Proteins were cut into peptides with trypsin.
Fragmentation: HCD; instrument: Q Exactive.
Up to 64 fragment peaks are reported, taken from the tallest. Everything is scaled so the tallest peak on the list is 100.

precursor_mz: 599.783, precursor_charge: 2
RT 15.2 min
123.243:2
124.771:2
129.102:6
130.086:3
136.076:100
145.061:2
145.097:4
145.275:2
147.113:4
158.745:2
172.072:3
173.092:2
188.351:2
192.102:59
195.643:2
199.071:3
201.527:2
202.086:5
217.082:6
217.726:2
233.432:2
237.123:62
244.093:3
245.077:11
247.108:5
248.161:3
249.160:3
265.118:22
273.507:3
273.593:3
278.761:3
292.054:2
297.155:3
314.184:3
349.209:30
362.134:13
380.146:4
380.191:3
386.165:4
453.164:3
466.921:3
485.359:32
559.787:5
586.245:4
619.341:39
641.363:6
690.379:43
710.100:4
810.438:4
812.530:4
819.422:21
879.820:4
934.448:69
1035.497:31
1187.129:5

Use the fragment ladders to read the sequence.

The 2+ precursor ion, m/z 599.783, has neutral mass 1197.551 Da.

y series, read from the C-terminus, starting from water plus a proton (19.018):
y1 147.113: +128.095 = K
y2 248.161: +101.048 = T
y3 349.209: +101.048 = T
y ion 619.341: +270.132 = a gap that may be N + R (this step gives no order)
y ion 690.379: +71.038 = A
y ion 819.422: +129.043 = E
y ion 934.448: +115.026 = D
y ion 1035.497: +101.049 = T
Delta (MH+ - last y): 163.06 = Y

b ladder from the N-terminus, baseline proton = 1.007:
b2 265.118: +264.111 = a gap that may be T + Y (this step gives no order)
b3 380.146: +115.028 = D

What the steps support is YTDEA[270.132 Da]TTK; they leave the rest open.

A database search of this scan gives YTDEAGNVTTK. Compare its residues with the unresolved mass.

Gap 270.132 -> GNV (270.133)
Its calculated mass is 1197.551 Da, and the precursor gives 1197.551.

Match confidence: firm, 99%
Peak labels: y1-H2O (129.102); y1-NH3 (130.086); Imm-Y (136.076); y1 (147.113); int(GN) (172.072); int(TD-H2O) (199.071); int(TD) (217.082); a2 (237.123); int(DE) (245.077); b2-H2O (247.108); y2 (248.161); b2 (265.118); y3 (349.209); b3-H2O (362.134); b3 (380.146); y6 (619.341); y7 (690.379); y8 (819.422); y9 (934.448); y10 (1035.497)